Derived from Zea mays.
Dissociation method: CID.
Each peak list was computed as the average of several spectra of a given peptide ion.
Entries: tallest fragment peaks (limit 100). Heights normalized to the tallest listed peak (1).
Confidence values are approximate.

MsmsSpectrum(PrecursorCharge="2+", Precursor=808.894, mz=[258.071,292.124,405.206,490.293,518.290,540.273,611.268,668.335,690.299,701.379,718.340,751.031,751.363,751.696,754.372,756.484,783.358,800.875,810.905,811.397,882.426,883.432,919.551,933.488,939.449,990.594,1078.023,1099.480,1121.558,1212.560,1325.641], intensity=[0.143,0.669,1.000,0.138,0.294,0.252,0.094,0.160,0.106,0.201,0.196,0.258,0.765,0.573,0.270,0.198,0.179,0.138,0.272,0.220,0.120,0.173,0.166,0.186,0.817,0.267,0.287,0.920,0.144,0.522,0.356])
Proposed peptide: YQLLC[Carbamidomethyl]GVDQYMVK
Chance of being right: 99%
Molecular formula: C72H113N17O21S2; Monoisotopic mass: 1615.7738 Da; Intensity explained: 54%; Bonds covered: 8 of 12; Order not fixed by the main ion series: Y1-Q2, Y10-K13
Fragment matches: [(405.21, "b3"), (1099.48, "y9"), (939.45, "y8"), (292.12, "b2"), (1212.56, "y10"), (1325.64, "y11"), (518.29, "b4"), (540.27, "y4"), (783.36, "y6"), (668.34, "y5"), (490.29, "a4"), (882.43, "y7")]